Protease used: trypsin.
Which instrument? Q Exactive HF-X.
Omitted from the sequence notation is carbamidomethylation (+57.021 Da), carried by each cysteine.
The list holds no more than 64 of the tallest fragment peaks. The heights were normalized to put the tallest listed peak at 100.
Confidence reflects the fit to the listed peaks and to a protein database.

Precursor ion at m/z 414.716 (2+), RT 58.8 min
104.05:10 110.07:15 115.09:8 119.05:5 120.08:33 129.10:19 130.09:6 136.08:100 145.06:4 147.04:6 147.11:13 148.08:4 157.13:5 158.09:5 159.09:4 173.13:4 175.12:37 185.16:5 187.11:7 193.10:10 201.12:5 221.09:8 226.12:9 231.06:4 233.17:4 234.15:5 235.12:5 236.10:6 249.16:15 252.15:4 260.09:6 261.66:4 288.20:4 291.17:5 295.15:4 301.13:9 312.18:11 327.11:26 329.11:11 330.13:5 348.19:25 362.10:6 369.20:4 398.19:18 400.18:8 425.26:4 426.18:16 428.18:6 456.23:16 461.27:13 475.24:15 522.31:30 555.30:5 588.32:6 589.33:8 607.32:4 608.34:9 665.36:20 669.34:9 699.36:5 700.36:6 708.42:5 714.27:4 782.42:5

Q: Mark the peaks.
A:
- y_1, 147.11
- y_2, 234.15
- y_3, 291.17
- y_4, 348.19
- y_5, 461.27
- y_6, 608.34
- y_7, 665.36
- b_2, 221.09
- y_1-H2O, 129.10
- y_1-NH3, 130.09
- a_2, 193.10
- imm F, 120.08
- imm Y, 136.08

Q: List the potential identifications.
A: YGFIGGSK
Confidence: near certain, 99%
Alternative assignments: none

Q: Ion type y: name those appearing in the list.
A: y1, y2, y3, y4, y5, y6 and y7.

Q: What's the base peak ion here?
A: m/z 136.08 represents imm Y, namely the immonium ion of tyrosine.